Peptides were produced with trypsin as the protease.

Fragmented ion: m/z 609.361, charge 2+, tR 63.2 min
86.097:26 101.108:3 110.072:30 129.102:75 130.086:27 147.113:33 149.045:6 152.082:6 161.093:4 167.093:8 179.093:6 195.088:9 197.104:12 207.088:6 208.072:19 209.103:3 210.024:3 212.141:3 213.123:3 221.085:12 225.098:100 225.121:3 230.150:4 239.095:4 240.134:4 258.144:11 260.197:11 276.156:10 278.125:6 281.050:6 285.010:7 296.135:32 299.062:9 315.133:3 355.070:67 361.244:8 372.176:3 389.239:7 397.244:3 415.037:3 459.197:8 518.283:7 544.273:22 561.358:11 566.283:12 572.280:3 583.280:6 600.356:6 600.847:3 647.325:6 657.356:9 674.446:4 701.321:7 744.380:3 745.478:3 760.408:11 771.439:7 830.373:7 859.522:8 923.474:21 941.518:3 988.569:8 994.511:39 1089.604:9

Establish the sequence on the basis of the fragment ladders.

With m/z 609.361 and charge 2+, the precursor has a neutral mass of 1216.707 Da.

y series, reading in from the C-terminus, initial value water plus a proton (19.018):
y1 147.113: +128.095 = K
y2 260.197: +113.084 = L/I
y3 361.244: +101.047 = T
y5 561.358: +200.114 = a gap that may be L/I + S, or T + V (this step gives no order)
y6 674.446: +113.088 = L/I
y7 745.478: +71.032 = A
y8 859.522: +114.044 = N
y9 988.569: +129.047 = E
y10 1089.604: +101.035 = T
End of the y ladder to MH+: 128.11 = K

We read the b series from the N-terminus, starting from a proton (1.007):
b2 230.150: +229.143 = a gap that may be K + T (this step gives no order)
b? 544.273: +314.123 = a gap that may be Q + W (this step gives no order)
b? 657.356: +113.083 = L/I
b? 744.380: +87.024 = S

Given the precursor mass, the b ion at 744.380 and the y ion at 361.244 break bonds that are 113.10 apart: L/I

The peptide comes out as KTENALSLTLK, calculated mass 1216.703 Da. The masses do not tell L from I, so that choice is not read from the ladders.

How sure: 0.99
Peaks accounted for: [(147.113, "y1"), (260.197, "y2"), (361.244, "y3"), (561.358, "y5"), (674.446, "y6"), (745.478, "y7"), (859.522, "y8"), (988.569, "y9"), (1089.604, "y10"), (230.150, "b2"), (544.273, "b5"), (657.356, "b6"), (744.380, "b7"), (129.102, "y1-H2O"), (130.086, "y1-NH3"), (212.141, "b2-H2O"), (213.123, "b2-NH3"), (101.108, "a1"), (600.356, "precursor-H2O²⁺"), (600.847, "precursor-NH3²⁺"), (86.097, "L/I immonium")]
Looks chimeric with: SHAYLEELEK (2+), giving b2 225.098, y2 276.156, b3 296.135, y3 389.239, b4 459.197, y4 518.283, b5 572.280, y5 647.325, b6 701.321, y6 760.408, y7 923.474, y8 994.511